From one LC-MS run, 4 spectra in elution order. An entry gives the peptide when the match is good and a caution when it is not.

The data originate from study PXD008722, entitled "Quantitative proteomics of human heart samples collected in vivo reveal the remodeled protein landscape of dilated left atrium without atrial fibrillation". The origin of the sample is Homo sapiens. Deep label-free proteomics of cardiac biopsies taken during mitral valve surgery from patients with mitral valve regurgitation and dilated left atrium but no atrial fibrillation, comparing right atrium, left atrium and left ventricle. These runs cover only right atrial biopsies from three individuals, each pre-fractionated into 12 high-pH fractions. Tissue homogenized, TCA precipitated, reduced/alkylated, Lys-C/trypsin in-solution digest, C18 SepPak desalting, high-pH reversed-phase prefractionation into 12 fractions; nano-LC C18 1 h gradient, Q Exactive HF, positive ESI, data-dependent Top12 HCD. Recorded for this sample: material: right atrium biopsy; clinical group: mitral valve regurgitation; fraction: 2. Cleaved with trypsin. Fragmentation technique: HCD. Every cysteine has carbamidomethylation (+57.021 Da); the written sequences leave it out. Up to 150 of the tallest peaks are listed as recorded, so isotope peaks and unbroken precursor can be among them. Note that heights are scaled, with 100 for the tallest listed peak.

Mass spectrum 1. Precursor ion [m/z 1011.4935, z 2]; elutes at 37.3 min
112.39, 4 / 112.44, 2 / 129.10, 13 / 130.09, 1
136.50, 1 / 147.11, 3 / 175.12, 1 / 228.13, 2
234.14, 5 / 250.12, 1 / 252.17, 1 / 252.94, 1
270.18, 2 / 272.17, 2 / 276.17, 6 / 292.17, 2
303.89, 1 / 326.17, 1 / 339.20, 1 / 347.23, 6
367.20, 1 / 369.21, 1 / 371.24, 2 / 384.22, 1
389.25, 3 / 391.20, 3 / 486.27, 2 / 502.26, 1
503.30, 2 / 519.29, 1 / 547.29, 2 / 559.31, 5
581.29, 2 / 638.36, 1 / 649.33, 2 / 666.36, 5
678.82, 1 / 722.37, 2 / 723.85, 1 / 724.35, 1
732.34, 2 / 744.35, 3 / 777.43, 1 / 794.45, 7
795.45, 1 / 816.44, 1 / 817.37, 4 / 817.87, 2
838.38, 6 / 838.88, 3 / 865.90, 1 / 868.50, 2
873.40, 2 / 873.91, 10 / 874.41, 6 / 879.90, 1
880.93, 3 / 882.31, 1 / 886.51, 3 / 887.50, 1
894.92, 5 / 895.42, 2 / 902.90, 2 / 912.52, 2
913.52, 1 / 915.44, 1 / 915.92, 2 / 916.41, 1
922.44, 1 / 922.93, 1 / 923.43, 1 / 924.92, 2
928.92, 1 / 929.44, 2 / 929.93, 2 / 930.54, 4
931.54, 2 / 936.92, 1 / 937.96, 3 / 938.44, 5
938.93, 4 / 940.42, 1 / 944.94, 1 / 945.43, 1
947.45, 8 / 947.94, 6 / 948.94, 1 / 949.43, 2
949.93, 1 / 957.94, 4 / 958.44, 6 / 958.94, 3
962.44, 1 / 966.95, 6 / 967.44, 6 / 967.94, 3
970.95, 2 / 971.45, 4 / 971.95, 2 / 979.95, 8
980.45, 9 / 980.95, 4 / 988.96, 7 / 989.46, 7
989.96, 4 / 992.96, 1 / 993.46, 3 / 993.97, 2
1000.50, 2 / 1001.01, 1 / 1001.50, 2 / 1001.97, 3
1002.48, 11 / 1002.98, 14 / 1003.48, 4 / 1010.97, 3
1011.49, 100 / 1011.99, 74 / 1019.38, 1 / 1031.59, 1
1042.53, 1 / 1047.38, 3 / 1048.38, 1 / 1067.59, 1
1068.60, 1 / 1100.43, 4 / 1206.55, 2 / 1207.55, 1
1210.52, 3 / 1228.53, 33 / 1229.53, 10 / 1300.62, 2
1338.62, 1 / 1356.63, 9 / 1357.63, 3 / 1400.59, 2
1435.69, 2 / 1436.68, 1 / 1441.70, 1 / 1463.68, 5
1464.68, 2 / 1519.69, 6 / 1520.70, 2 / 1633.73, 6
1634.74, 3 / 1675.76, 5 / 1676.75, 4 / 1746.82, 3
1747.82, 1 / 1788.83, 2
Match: FKLNYKPEEEYPDLSK with a sodium ion in place of a proton (+21.982 Da); the site is not settled (fairly confident)
Identified fragments: precursor++ = 1011.49, precursor++ M+1 = 1011.99, y10 = 1228.53, precursor-H2O++ M+1 = 1002.98, y1-H2O = 129.10, precursor-H2O++ = 1002.48, y14++ = 873.91, y10 M+1 = 1229.53, y11 = 1356.63, b6 = 794.45, y13 = 1633.73, b13++ = 838.38, y14++ M+1 = 874.41, y3 = 347.23, b2 = 276.17, y12 = 1519.69, b13 = 1675.76, y5 = 559.31, b15++ = 938.44, y2 = 234.14, b5 = 666.36, b14++ = 894.92, b11 = 1463.68, precursor-H2O++ M+2 = 1003.48, y13++ = 817.37, b13 M+1 = 1676.75, b3 = 389.25, b13++ M+1 = 838.88, y10-H2O = 1210.52, y14 = 1746.82, y13 M+1 = 1634.74, y15++ = 937.96, y11 M+1 = 1357.63, y1 = 147.11, internal LNY = 391.20, b14++ M+1 = 895.42, a11 = 1435.69, y12 M+1 = 1520.70, internal LN = 228.13, y6 = 722.37, b10 = 1300.62, internal YK = 292.17, b15-H2O++ = 929.44, b4 = 503.30, b5-NH3 = 649.33, b3-H2O = 371.24, b4-NH3 = 486.27, y13++ M+1 = 817.87, b11++ = 732.34, b11 M+1 = 1464.68, b14 = 1788.83, b15-H2O++ M+1 = 929.93, a5 = 638.36, b6 M+1 = 795.45, a11 M+1 = 1436.68, internal KLNY = 519.29, b6-NH3 = 777.43, y11-H2O = 1338.62, y14 M+1 = 1747.82, y8-H2O = 962.44, internal PDL = 326.17, b8 = 1042.53, y11++ = 678.82, y1-NH3 = 130.09

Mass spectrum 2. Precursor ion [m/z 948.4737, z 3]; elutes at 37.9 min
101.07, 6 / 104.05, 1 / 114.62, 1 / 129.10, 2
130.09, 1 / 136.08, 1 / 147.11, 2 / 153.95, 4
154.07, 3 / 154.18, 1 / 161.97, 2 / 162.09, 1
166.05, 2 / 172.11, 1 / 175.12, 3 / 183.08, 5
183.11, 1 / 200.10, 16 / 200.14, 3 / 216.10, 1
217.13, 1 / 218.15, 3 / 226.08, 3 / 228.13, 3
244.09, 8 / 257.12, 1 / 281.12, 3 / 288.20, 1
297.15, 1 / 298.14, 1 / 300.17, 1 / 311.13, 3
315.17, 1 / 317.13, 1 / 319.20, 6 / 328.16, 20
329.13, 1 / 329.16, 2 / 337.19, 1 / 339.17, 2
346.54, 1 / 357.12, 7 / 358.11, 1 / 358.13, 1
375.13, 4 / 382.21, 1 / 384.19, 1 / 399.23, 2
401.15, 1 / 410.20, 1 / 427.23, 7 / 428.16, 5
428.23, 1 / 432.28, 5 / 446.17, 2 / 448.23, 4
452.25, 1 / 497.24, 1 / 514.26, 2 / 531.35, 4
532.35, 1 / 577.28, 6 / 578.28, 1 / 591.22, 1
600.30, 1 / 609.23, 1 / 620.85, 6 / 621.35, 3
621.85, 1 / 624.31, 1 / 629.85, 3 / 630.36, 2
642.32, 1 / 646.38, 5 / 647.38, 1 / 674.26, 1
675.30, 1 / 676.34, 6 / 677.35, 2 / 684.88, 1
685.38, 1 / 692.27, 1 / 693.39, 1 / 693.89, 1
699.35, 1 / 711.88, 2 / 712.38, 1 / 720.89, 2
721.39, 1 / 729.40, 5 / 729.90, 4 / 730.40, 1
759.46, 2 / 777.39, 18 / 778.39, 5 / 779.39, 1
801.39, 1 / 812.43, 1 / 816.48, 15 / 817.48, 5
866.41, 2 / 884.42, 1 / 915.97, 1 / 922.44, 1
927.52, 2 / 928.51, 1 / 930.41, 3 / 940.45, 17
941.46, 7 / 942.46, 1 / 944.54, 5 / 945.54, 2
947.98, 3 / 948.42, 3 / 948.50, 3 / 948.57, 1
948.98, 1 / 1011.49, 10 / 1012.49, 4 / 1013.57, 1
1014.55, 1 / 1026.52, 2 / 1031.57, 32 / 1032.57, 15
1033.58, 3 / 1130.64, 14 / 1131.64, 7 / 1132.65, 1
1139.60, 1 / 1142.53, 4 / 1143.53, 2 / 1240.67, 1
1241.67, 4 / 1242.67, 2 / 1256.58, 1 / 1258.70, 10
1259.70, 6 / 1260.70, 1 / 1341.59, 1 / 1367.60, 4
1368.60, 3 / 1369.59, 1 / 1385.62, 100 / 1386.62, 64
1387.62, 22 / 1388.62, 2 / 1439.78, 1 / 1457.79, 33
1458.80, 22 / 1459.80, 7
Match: GIEAVGGKLSVTATREN(deam)M(ox)AYTVECLR via the M+1 peak (leaning); else GIEAVGGKLSVTATRENM(ox)AYTVECLR via the M+2 peak (doubtful)
The 1 Da shift has two readings: isotope or deamidation.
Identified fragments, assuming the first: y6 = 777.39, y7 = 940.45, y8 = 1011.49, y7 M+1 = 941.46, y5 = 676.34, y4 = 577.28, y6 M+1 = 778.39, y8 M+1 = 1012.49, y3 = 448.23, y1 = 175.12, y5 M+1 = 677.35, y7 M+2 = 942.46, y4 M+1 = 578.28, y7-H2O = 922.44, M immonium = 104.05, Y immonium = 136.08, y6 M+2 = 779.39, b5-H2O = 452.25, y8-H2O++ = 497.24, y2 = 288.20

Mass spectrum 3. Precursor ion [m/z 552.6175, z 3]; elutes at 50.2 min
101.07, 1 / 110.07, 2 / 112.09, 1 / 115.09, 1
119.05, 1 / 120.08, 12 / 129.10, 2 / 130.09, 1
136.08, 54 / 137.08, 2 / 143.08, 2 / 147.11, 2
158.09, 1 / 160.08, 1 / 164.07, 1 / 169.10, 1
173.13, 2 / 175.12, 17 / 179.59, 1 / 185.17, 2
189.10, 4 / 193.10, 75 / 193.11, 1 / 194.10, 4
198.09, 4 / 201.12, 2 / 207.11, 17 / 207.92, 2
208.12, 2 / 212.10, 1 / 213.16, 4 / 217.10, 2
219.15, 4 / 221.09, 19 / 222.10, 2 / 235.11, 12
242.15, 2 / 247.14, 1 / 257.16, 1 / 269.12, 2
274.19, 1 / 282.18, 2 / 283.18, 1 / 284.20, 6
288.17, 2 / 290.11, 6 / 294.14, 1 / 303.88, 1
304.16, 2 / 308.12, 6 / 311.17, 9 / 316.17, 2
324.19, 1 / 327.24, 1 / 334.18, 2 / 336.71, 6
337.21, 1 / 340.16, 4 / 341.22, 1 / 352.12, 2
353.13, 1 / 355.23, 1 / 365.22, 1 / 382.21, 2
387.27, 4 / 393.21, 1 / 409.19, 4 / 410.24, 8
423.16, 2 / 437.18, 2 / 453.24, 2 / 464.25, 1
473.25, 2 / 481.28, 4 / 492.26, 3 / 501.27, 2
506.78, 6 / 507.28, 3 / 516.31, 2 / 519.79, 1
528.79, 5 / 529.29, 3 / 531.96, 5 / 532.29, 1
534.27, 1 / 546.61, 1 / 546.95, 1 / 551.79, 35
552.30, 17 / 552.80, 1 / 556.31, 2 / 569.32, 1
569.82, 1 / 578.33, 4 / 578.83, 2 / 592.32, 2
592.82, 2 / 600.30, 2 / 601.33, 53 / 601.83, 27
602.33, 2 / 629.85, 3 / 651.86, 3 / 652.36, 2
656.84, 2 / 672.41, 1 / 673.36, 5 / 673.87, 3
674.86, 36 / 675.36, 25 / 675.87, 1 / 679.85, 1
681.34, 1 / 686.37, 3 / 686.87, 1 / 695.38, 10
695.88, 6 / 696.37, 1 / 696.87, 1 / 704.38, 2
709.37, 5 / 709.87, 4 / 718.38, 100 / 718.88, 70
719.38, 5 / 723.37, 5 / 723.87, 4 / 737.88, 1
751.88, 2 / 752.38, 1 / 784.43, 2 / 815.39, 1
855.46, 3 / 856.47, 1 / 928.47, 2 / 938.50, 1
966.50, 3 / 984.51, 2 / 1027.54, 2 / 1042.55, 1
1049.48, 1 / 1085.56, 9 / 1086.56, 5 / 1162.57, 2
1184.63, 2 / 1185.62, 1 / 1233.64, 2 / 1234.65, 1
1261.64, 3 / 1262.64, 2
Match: GYSFVTT(fo)AEREIVR (fairly confident)
Matched intensity: 71%
Bonds covered: 9 of 13
Identified fragments: y12++ = 718.38, a2 = 193.10, y12++ M+1 = 718.88, Y immonium = 136.08, y10++ = 601.33, y11++ = 674.86, y10++ M+1 = 601.83, y11++ M+1 = 675.36, b2 = 221.09, internal SF-CO = 207.11, y1 = 175.12, F immonium = 120.08, internal SF = 235.11, y9-NH3 = 1085.56, b3-H2O = 290.11, b3 = 308.12, y5++ = 336.71, y12-H2O++ = 709.37, y12++ M+2 = 719.38, y9-NH3 M+1 = 1086.56, y12-H2O++ M+1 = 709.87, a2 M+1 = 194.10, internal IV = 213.16, y3 = 387.27, internal FV-CO = 219.15, y8-H2O++ = 492.26, y7-NH3 = 855.46, y10-NH3 = 1184.63, Y immonium M+1 = 137.08, internal IV-CO = 185.17, y6-NH3 = 784.43, internal VT = 201.12, y8-NH3 = 984.51, y4 = 516.31, b4-H2O = 437.18, y10-NH3++ = 592.82, internal SFV = 334.18, internal VT-CO = 173.13, y10++ M+2 = 602.33, internal SF-H2O = 217.10, internal SF-CO M+1 = 208.12, y8++ = 501.27, y10-H2O++ = 592.32, b2 M+1 = 222.10, internal SFV-H2O = 316.17, R-NH3 immonium = 112.09, precursor-NH3+++ = 546.95, y5++ M+1 = 337.21, y11++ M+2 = 675.87, y1-NH3 = 158.09, internal FV = 247.14, y2 = 274.19, y7-NH3 M+1 = 856.47, y2-NH3 = 257.16, y10-NH3 M+1 = 1185.62, y5 = 672.41, precursor-H2O+++ = 546.61

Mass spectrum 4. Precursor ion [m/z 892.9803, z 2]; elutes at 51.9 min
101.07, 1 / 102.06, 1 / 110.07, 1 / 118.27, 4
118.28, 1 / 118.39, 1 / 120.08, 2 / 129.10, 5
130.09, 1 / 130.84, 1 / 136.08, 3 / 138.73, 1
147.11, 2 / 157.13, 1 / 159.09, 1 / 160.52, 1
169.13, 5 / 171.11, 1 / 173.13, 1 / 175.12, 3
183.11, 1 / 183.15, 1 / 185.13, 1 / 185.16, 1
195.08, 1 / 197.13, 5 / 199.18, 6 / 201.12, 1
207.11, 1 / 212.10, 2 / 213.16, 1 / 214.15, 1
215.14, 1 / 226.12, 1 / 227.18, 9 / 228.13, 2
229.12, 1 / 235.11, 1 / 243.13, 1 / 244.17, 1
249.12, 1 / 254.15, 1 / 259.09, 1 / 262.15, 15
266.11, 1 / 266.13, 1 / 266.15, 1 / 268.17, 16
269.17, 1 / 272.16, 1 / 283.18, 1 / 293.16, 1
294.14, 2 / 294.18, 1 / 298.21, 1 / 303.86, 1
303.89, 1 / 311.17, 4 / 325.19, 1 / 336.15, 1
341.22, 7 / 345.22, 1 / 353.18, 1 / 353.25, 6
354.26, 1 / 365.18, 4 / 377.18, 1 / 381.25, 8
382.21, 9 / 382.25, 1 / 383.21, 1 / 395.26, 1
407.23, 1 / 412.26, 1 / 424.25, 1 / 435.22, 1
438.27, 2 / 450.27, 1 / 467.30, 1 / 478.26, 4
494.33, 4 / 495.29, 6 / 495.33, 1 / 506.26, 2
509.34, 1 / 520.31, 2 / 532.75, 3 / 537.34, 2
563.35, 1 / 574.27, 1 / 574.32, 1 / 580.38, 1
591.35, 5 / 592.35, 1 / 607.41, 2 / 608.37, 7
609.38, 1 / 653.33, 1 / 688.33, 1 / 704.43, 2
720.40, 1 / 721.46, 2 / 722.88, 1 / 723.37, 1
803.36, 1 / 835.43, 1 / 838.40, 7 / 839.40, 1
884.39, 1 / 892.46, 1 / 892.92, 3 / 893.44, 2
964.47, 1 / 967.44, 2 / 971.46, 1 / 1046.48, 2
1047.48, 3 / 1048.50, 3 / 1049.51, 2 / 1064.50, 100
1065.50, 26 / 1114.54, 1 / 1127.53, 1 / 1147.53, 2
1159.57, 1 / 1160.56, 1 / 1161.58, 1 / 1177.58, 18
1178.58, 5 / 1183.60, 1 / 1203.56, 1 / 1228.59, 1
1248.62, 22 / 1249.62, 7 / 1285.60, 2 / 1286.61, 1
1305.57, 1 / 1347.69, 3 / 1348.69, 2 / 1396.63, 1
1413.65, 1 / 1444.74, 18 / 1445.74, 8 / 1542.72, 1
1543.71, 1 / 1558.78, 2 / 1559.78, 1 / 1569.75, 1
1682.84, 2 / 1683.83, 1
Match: no confident match